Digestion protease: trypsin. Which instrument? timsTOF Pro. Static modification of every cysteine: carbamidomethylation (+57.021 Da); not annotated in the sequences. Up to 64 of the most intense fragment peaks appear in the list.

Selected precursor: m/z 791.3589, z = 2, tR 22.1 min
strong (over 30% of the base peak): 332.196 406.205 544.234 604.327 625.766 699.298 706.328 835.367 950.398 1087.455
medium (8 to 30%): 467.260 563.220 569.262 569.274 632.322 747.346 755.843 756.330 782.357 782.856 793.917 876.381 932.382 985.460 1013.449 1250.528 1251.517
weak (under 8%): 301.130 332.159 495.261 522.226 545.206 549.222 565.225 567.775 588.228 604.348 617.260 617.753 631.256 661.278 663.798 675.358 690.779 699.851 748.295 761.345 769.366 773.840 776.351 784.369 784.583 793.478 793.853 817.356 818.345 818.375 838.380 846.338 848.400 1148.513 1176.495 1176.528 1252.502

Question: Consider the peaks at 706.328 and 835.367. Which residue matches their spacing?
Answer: The difference is 129.039, which corresponds to glutamate (E), residue mass 129.043.

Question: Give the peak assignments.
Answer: 301.13 (internal YH), 332.16 (y(3)-17), 332.20 (b(3)), 406.21 (y(4)), 495.26 (b(4)), 544.23 (y(9)(2+)), 569.26 (y(5)), 604.33 (a(5)), 617.26 (b(10)(2+)), 625.77 (y(10)(2+)), 632.32 (b(5)), 690.78 (y(11)-17(2+)), 699.30 (y(11)(2+)), 706.33 (y(6)), 747.35 (b(6)), 755.84 (y(12)(2+)), 782.36 (precursor-18(2+)), 782.86 (precursor-17(2+)), 817.36 (y(7)-18), 818.35 (y(7)-17), 835.37 (y(7)), 848.40 (a(7)), 876.38 (b(7)), 932.38 (y(8)-18), 950.40 (y(8)), 985.46 (a(8)), 1013.45 (b(8)), 1087.46 (y(9)), 1148.51 (a(9)), 1176.50 (b(9)), 1250.53 (y(10))

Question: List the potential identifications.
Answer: ALFYHDEHYGSSR (99%)

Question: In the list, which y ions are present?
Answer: y4, y5, y6, y7, y8, y9, y10, y11 and y12.